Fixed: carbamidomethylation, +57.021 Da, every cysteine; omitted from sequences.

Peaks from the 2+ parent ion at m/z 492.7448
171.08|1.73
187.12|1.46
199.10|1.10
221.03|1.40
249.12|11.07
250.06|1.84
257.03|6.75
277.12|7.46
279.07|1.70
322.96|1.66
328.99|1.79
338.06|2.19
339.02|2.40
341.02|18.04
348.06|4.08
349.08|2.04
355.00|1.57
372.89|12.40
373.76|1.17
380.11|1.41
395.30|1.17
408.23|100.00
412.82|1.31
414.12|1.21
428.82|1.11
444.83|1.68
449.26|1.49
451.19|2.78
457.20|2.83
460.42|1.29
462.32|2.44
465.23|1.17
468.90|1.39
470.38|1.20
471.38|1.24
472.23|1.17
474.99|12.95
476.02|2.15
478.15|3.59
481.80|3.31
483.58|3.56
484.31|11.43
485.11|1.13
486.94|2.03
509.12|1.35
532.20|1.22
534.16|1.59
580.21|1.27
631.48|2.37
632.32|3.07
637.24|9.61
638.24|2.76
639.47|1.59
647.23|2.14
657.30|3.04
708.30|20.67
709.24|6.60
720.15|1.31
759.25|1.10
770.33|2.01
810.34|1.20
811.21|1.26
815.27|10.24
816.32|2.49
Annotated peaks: 249.12: a2+; 277.12: b2+; 338.06: y2+; 348.06: b3+; 451.19: y3+; 637.24: y5+; 638.24: y5+ iso1; 647.23: b6+; 708.30: y6+; 709.24: y6+ iso1
Best candidate: M[Dioxidation]IAGELYR (very likely)
Formula: C42H69N11O14S | Calculated mass: 983.4746 Da | Precursor mass error: +0.4 ppm | Share of listed intensity explained: 21% | Cleavages seen: 4 of 7 | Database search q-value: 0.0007 | From protein: Maltose O-acetyltransferase (maa, P77791) | Residues: 8-15 | Organism: Escherichia coli | Measured neutral mass: 983.475 Da | Order not fixed by the main ion series: M1-I2, G4-E5, Y7-R8

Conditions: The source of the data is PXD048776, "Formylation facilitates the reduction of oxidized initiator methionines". Sample species: Escherichia coli. Recorded for this sample: method: C18 nanoLC, Orbitrap Fusion Lumos, positive mode, DDA CID. The enzyme used for digestion was trypsin. Fragmentation: CID. Fragment tolerance: 0.5 m/z.